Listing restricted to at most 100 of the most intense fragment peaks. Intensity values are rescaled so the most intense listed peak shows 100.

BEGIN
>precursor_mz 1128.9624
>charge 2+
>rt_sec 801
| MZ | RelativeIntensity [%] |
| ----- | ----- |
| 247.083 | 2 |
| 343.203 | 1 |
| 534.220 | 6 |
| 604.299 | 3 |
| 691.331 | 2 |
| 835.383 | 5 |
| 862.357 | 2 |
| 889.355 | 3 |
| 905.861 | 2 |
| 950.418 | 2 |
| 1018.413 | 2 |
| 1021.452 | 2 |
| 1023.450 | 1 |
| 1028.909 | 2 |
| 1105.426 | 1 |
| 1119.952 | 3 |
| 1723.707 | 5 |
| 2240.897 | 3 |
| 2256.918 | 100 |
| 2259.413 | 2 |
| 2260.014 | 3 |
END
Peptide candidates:
#1 SLMDSPEEESMADGSSSSSAPR [99%]
Modified residues: none | Molecular formula: C87H141N25O41S2 | Monoisotopic mass: 2255.9158 Da | Backbone bonds with an ion: 12 of 21 | Protein: Uncharacterized protein (Amuc_1910, B2UNK8)
Peaks accounted for:
mz,ion
343.203,y3
534.220,b5
604.299,y6
691.331,y7
835.383,y9
862.357,y17²⁺
889.355,b8
905.861,y18²⁺
950.418,y10
1018.413,b9
1021.452,y11
1028.909,y20²⁺
1105.426,b10
1119.952,p-H2O²⁺
1723.707,y17
2256.918,p

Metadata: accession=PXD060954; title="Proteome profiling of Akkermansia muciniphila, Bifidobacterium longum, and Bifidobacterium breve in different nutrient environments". Taxonomy: Akkermansia muciniphila ATCC BAA-835. Experimental condition: strain: ATCC BAA-835; treatment: monoculture; medium: BHI base medium; material: cell pellet; time: 24 h. Digestion enzyme: trypsin. Spectrometer: timsTOF Pro.